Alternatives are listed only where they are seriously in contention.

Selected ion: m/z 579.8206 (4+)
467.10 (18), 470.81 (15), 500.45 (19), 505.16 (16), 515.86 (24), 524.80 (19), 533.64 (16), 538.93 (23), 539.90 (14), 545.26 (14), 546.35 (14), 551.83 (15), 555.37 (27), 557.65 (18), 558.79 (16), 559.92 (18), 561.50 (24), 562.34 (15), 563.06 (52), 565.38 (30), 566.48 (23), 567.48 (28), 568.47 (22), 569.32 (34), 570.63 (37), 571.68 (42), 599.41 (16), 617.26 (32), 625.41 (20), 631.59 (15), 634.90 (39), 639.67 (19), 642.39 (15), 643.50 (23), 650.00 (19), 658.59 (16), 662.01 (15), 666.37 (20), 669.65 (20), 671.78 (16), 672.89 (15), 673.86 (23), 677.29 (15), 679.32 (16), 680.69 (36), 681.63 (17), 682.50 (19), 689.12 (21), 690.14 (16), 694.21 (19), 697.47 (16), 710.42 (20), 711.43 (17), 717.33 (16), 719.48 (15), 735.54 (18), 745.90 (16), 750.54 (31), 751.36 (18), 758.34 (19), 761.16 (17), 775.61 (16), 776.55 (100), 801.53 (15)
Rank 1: TAAFLLPILSQIYADGPGEALR
Estimated confidence: 90%
Close rivals: n/a
Modified residues: none | Formula: C107H170N26O31 | Theoretical neutral mass: 2315.2525 Da | Mass error: +0.3 ppm | Intensity explained: 10% | Bonds covered: 4 of 21 | Neutral mass: 2315.253 Da | Order not shown by the fragments: T1-L6, P7-I12, Y13-G16, G18-R22
Annotation: y5 (545.26), y6 (642.39), b6 (617.26), b12^2+ (634.90), b11-H2O^2+ (569.32)

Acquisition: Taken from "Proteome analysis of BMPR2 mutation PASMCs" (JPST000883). Sample species: Mus musculus. Experimental condition: material: pulmonary artery smooth muscle cells; treatment: hypoxia. The digestion used trypsin. Measured on Orbitrap Fusion ETD. Fragment tolerance: 0.5 m/z.